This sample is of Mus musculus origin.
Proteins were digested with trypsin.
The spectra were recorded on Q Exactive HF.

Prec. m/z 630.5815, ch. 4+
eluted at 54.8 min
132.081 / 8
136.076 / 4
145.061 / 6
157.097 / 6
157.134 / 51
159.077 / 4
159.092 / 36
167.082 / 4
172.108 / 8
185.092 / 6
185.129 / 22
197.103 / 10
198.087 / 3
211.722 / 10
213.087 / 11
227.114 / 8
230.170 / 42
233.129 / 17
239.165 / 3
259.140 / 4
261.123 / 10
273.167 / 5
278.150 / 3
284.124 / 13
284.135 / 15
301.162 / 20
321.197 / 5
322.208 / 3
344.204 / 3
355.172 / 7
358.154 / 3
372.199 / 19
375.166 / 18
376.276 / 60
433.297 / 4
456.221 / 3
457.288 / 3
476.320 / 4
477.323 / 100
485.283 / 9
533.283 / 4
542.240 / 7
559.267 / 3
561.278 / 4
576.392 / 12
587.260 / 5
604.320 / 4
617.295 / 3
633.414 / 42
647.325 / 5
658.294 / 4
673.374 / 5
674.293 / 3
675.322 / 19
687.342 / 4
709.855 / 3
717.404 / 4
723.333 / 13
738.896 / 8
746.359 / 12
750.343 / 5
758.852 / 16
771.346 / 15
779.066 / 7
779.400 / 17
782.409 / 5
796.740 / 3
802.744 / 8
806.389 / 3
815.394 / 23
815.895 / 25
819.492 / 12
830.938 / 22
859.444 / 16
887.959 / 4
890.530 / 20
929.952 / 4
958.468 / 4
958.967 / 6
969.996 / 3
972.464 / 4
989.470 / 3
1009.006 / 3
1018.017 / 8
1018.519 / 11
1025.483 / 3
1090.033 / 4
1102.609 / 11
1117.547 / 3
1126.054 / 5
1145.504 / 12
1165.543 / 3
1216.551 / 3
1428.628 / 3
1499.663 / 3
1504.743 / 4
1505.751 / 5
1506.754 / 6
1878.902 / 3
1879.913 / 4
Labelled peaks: 376.28 -> y1; 477.32 -> y2; 239.17 -> y2++; 576.39 -> y3; 633.41 -> y4; 819.49 -> y5; 890.53 -> y6; 1102.61 -> y8; 673.37 -> y10++; 738.90 -> y11++; 782.41 -> y12++; 830.94 -> y13++; 887.96 -> y14++; 1018.02 -> y16++; 779.07 -> y19+++; 802.74 -> y20+++; 185.13 -> b2; 485.28 -> b5; 859.44 -> b8; 815.39 -> b15++; 972.46 -> b18++; 1009.01 -> y16-H2O++; 806.39 -> b15-H2O++; 157.13 -> a2; 457.29 -> a5; 145.06 -> int. SG; 157.10 -> int. GV; 159.08 -> int. AS; 167.08 -> int. PS-H2O; 185.09 -> int. PS; 213.09 -> int. PD; 233.13 -> int. PY-CO; 261.12 -> int. PY; 284.12 -> int. PDA; 301.16 -> int. SGR; 372.20 -> int. ASGR; 375.17 -> int. PYN; 456.22 -> int. SRPD; 559.27 -> int. PSMSR; 136.08 -> imm Y; 159.09 -> imm W; 230.17 -> cleaved tag; 779.40 -> y19+++ M+1; 815.90 -> b15++ M+1; 1018.52 -> y16++ M+1
Suggested sequence: IASGRPYNPSMSRPDAWGVTK(+229.16) - high, 99%
Formula: C108[13C]4H176N31[15N]O32S
Calculated monoisotopic mass: 2518.2954 Da
Intensity explained: 70%
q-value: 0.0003
Protein match: Betaine--homocysteine S-methyltransferase 1 (Bhmt, O35490)
Location: 357-377
Stretches of unproven order: S3-R5, P6-Y7, S12-R13, P14-D15